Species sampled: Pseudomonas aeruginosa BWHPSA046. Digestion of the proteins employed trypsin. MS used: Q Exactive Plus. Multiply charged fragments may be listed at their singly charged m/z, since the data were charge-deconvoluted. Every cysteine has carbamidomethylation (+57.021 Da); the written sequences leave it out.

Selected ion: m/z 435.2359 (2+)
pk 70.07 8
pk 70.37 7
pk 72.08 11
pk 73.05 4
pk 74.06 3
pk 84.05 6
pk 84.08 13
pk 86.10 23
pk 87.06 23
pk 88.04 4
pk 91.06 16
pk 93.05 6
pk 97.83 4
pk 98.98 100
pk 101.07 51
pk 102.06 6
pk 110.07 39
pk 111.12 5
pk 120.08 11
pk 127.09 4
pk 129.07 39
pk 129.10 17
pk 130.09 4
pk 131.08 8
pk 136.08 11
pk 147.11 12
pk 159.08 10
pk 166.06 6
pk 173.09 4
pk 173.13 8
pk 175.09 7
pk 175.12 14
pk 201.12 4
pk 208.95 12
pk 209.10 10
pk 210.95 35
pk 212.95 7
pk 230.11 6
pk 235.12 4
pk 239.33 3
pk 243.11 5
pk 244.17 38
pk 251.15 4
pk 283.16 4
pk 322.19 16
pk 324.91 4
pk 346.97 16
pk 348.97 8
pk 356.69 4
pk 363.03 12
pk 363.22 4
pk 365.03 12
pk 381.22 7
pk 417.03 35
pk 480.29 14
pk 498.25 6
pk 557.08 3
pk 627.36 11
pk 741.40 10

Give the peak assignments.
  70.07 imm. P
  72.08 imm. V
  84.08 imm. K-NH3
  87.06 imm. N
  101.07 a2
  110.07 imm. H
  120.08 imm. F
  129.07 b2
  129.10 y1-H2O
  130.09 y1-NH3
  147.11 y1
  243.11 b3
  244.17 y2
  381.22 y3
  480.29 y4
  498.25 internal NFVH
  627.36 y5
  741.40 y6

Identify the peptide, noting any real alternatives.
{"GANFVHPK": "99%"}

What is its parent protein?
Nitrite reductase (nirS, P24474), residues 398 to 405.

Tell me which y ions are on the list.
y1, y2, y3, y4, y5 and y6.